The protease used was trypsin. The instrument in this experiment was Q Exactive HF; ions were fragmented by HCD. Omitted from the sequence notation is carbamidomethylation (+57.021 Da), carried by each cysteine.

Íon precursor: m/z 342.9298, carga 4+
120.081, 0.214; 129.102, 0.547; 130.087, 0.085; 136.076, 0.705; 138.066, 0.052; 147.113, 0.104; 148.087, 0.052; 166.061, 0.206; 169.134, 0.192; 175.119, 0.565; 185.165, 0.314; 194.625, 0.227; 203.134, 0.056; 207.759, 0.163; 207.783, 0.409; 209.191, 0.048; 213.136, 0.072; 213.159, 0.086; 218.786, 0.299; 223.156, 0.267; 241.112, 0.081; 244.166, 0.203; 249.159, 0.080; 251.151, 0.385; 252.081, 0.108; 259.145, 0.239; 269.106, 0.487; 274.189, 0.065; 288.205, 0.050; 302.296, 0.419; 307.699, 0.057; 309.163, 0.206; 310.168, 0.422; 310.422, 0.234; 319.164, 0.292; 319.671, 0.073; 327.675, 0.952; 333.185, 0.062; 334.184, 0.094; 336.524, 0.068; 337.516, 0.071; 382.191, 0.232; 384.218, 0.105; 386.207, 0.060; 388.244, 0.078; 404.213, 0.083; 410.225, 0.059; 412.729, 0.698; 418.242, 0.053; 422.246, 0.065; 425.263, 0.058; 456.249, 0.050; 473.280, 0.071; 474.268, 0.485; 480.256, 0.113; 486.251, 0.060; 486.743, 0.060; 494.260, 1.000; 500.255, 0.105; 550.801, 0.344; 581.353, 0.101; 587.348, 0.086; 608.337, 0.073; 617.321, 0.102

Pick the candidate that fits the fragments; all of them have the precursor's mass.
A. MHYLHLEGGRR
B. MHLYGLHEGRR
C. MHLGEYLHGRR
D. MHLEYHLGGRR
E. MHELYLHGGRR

MHLYGLHEGRR, candidate B.

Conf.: 99%
Labelled peaks:
mz,ion
130.09,y_3+++
136.08,imm. Y
175.12,y_1
194.63,y_3++
218.79,y_5+++
223.16,internal HL-CO
241.11,a_2
251.15,internal HL
259.15,y_4++
269.11,b_2
310.17,y_10++++
310.42,y_10++++ 13C
319.16,y_5-NH3++
327.68,y_5++
382.19,b_3
384.22,y_6++
388.24,y_3
404.21,y_7-NH3++
412.73,y_7++
494.26,y_8++
500.26,y_4-NH3
550.80,y_9++